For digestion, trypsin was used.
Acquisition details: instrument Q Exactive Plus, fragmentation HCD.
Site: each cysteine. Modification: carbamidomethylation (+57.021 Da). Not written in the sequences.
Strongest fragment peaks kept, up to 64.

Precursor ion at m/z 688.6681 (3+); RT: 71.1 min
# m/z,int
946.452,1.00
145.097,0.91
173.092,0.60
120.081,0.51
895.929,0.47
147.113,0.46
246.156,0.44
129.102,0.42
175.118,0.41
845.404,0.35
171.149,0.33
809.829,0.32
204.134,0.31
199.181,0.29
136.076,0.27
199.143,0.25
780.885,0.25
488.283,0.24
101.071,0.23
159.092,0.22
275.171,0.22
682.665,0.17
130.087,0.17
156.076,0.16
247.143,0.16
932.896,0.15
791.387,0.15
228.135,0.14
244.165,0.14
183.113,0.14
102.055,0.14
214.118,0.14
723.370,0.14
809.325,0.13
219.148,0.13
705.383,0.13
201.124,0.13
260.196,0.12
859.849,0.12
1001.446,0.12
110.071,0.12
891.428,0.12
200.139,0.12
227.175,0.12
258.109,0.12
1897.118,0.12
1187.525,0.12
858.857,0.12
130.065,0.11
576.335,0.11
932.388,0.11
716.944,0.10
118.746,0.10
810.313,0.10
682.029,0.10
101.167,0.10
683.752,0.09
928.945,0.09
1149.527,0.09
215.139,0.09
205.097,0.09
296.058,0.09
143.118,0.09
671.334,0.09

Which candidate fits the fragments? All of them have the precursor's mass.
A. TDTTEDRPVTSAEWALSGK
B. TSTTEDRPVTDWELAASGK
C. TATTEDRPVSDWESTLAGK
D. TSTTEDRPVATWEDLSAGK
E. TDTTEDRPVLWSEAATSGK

Best fit: C
Matched fragment ions of the b and y series: 2 for A, 2 for B, 11 for C, 3 for D and 2 for E.

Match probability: 0.99
Identified fragments: immonium E = 102.06, y1-H2O = 129.10, y1-NH3 = 130.09, a2 = 145.10, y1 = 147.11, immonium W = 159.09, b2 = 173.09, y2 = 204.13, internal TL = 215.14, y3 = 275.17, y6 = 576.34, prec-H2O 3+ = 682.67, y7 = 705.38, y13 2+ = 723.37, y14 2+ = 780.89, y15 2+ = 845.40, y16 2+ = 895.93, y17 2+ = 946.45